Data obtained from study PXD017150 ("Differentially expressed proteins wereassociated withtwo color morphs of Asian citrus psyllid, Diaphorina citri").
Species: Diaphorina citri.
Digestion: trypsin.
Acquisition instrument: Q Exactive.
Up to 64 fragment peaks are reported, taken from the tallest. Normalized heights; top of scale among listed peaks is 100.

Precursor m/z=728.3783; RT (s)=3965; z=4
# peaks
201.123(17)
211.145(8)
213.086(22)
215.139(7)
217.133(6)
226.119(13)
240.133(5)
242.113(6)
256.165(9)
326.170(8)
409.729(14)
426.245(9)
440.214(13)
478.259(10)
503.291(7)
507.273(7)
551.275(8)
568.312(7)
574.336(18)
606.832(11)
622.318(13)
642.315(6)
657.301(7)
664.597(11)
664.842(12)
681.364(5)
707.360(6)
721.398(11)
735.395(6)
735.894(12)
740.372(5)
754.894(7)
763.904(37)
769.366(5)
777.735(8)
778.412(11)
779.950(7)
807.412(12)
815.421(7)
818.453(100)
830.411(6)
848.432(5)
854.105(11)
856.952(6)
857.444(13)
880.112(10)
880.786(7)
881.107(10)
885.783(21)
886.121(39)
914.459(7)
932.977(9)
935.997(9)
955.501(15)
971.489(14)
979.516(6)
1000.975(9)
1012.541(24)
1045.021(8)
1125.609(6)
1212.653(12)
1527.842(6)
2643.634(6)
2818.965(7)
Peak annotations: [(503.291, "y5+"), (574.336, "y6+ +A"), (721.398, "y7+ +F"), (818.453, "y8+ +P"), (409.729, "y8++"), (955.501, "y9+ +H"), (478.259, "y9++"), (1012.541, "y10+ +G"), (1125.609, "y11+ +I"), (1212.653, "y12+ +S"), (606.832, "y12++"), (735.395, "y15++ +GSL"), (763.904, "y16++ +G"), (856.952, "y17++ +W"), (885.783, "y25+++"), (256.165, "b3+ +VGV"), (754.894, "y16-H2O++"), (848.432, "y17-NH3++"), (201.123, "SL internal"), (213.086, "PD internal"), (326.170, "PDL internal"), (440.214, "PDLN internal"), (568.312, "PDLNK internal"), (886.121, "y25+++ 13C")]
Proposed peptides:
#1 VGVPDLNKFNNWGGSLSIGHPFAATGVR	very likely, 90%
Mods: none
Calculated mass: 2909.4937 Da
Precursor mass error: -3.3 ppm
Explained intensity: 56%
Cleavages seen: 12 of 27
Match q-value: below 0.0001
Source protein: acetyl-CoA C-acyltransferase (LOC103511957, A0A1S3D5P3)
Location: 403-430
Taxon: Diaphorina citri